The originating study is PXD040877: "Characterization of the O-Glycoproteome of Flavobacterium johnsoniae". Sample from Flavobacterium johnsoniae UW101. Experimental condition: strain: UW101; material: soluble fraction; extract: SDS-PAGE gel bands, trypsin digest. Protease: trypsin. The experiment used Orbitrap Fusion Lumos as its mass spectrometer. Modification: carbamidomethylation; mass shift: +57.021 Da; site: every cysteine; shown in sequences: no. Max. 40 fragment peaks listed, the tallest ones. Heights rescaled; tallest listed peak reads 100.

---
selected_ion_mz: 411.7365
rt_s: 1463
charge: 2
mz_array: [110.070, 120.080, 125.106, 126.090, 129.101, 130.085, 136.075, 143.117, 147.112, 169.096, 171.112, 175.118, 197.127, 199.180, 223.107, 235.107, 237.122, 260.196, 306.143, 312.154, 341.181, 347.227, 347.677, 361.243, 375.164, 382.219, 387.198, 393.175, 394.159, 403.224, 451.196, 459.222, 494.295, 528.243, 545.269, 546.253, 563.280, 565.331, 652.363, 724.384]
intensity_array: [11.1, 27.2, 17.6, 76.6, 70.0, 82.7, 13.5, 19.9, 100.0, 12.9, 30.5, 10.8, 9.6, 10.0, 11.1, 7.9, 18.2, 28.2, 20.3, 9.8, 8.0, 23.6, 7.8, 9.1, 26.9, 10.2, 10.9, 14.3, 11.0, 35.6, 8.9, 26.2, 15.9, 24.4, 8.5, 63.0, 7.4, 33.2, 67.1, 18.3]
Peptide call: KAEFSLK (95%)
Modifications: none
Chemical formula: C38H63N9O11
Calculated mass: 821.4647 Da
Share of listed intensity explained: 50%
Bonds covered: 4 of 6
From protein: SH3, type 3 domain protein (Fjoh_4710, A5FAQ4)
Location: 261-267
Taxon: Flavobacterium johnsoniae
Residues the ladder does not order: K1-E3
Fragment assignments:
  120.080 Imm-F
  129.101 y1-H2O
  130.085 y1-NH3
  147.112 y1
  235.107 int FS
  260.196 y2
  312.154 b3-NH3
  347.227 y3
  403.224 precursor-NH3++
  459.222 b4-NH3
  494.295 y4
  545.269 b5-H2O
  546.253 b5-NH3
  563.280 b5